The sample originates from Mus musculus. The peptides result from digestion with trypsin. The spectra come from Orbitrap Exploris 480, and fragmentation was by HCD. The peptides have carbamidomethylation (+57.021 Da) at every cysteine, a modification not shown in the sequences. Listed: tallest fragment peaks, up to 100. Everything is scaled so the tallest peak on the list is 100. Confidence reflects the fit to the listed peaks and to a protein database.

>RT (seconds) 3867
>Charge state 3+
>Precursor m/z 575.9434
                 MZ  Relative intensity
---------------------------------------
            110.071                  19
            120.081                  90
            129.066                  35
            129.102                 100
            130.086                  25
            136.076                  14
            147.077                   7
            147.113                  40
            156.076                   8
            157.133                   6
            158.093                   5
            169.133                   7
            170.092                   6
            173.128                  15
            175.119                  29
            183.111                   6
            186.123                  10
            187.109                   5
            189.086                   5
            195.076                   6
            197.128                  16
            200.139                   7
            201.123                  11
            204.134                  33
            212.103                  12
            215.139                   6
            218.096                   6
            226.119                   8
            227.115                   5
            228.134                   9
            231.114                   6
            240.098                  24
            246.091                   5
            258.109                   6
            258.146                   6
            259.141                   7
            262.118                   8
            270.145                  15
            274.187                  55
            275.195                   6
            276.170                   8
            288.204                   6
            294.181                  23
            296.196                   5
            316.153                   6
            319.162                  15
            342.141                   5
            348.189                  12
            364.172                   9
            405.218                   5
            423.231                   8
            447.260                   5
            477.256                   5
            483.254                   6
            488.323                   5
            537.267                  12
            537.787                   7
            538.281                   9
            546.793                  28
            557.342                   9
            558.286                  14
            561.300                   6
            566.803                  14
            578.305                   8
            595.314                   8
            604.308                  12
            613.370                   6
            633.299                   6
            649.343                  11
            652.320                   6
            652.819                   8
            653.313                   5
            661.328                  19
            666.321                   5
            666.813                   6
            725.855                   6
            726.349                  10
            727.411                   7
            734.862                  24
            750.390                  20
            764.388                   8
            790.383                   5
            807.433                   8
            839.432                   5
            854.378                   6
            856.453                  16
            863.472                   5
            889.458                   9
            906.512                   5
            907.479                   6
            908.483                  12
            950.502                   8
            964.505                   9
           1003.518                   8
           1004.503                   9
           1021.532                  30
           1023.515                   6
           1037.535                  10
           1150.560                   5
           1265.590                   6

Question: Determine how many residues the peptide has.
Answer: Peptide length = 14 residues.

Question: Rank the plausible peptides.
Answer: EQFNDFRDLNKDGK
How sure: firm

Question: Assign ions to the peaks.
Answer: {"120.081": "imm F", "129.102": "y1-H2O", "130.086": "y1-NH3", "147.113": "y1", "187.109": "y2-NH3", "204.134": "y2", "240.098": "b2-H2O", "258.109": "b2", "319.162": "y3", "447.260": "y4", "537.787": "y9-H2O²⁺", "538.281": "y9-NH3²⁺", "546.793": "y9²⁺", "561.300": "y5", "604.308": "y10²⁺", "652.320": "y11-H2O²⁺", "652.819": "y11-NH3²⁺", "661.328": "y11²⁺", "725.855": "y12-H2O²⁺", "726.349": "y12-NH3²⁺", "734.862": "y12²⁺", "790.383": "y13-NH3²⁺"}
Probable second peptide in the scan: KGSLNINEFK, 2+, precursor 575.32. Ions: b2 186.123, y2 294.181, y4 537.267, b6 613.370, b7 727.411, b8 856.453, y8 964.505, b9 1003.518, y9 1021.532